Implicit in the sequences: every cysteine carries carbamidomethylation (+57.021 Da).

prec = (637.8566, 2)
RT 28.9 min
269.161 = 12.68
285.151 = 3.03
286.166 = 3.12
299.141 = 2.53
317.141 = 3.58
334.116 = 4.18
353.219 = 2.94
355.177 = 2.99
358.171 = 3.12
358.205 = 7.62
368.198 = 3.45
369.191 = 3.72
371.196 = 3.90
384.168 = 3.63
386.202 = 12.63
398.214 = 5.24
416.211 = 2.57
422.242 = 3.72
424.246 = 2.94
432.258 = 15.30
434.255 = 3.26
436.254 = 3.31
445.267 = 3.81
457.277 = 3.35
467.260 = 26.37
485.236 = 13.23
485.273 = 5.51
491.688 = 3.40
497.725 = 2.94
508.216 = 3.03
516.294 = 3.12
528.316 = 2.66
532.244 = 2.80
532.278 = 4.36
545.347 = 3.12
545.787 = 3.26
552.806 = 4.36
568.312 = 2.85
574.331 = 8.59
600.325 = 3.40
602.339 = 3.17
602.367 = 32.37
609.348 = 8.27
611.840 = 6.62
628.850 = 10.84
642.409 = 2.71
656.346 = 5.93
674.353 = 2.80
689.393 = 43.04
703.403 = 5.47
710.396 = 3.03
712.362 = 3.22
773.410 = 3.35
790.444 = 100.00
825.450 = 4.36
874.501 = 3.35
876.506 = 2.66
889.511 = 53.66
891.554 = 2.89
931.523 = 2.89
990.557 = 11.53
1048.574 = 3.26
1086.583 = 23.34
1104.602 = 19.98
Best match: GLGGTVTSGIVSAR
Estimated probability: 99%
Mods: none
Chemical formula: C53H95N17O19
Backbone bonds with an ion: 9 of 13
Protein: Probable periplasmic serine endoprotease DegP-like (htrA, P0C114)
Location: 220-233
Taxon: Brucella abortus
Observed mass: 1273.699 Da
Specificity: one end was not made by the enzyme
Order not shown by the fragments: V11-R14
Peaks accounted for: b4 (285.15); b5-H2O (368.20); b5 (386.20); y4 (432.26); y9-H2O 2+ (436.25); y9 2+ (445.27); a6 (457.28); b6-H2O (467.26); b6 (485.27); y5-NH3 (528.32); y5 (545.35); y12 2+ (552.81); b7-H2O (568.31); y6 (602.37); y13 2+ (609.35); prec-H2O 2+ (628.85); y7 (689.39); b9-H2O (712.36); y8-NH3 (773.41); y8 (790.44); b10-H2O (825.45); y9 (889.51); y10 (990.56); y12-H2O (1086.58); y12 (1104.60)

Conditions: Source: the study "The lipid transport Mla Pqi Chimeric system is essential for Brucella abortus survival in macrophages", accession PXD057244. The sample was prepared from Brucella abortus. Recorded for this sample: material: cell lysate; extract: Strep-tag affinity pull-down of MpcA (MagStrep XT beads). Proteins were proteolysed with trypsin. Tandem mass spectra were obtained on timsTOF Pro.